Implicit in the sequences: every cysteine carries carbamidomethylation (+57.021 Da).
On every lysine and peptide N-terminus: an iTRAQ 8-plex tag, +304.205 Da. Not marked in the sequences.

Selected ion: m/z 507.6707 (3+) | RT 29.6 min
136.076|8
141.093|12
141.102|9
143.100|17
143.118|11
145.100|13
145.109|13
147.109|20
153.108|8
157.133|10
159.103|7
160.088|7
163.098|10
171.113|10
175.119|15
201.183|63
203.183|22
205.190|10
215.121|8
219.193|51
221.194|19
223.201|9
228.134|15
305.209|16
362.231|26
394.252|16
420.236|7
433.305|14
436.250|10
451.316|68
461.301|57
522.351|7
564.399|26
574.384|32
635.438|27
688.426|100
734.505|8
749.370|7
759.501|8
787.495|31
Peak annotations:
451.32 → y1
564.40 → y2
635.44 → y3
734.51 → y4
362.23 → b1
461.30 → b2
574.38 → b3
688.43 → b4
787.50 → b5
433.31 → a2
759.50 → a5
143.12 → int(VA-CO)
171.11 → int(VA)
228.13 → int(LN)
305.21 → cleaved tag
ID: GVLNVVAIK
Confidence: 99%
Chemical formula: C56[13C]14H125N17[15N]2O17
Theoretical neutral mass: 1519.9911 Da
Precursor mass error: -0.6 ppm
Explained intensity: 54%
Cleavages seen: 8 of 8
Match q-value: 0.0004
Stretches of unproven order: none

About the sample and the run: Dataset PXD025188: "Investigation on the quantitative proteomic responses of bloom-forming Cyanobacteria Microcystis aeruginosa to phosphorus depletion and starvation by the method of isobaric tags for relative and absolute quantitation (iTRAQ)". The sample was prepared from Microcystis aeruginosa. Recorded for this sample: strain: FACHB-905; material: cells; medium: BG-11 with varied phosphorus; time: 7 days; mixed conditions: phosphorus 5.4 mg/L (2 replicates), 0.054 mg/L (3 replicates), 0 mg/L (3 replicates); fraction: SCX fraction 5. Peptides were produced with trypsin as the protease. Run on Q Exactive HF, fragmented with HCD.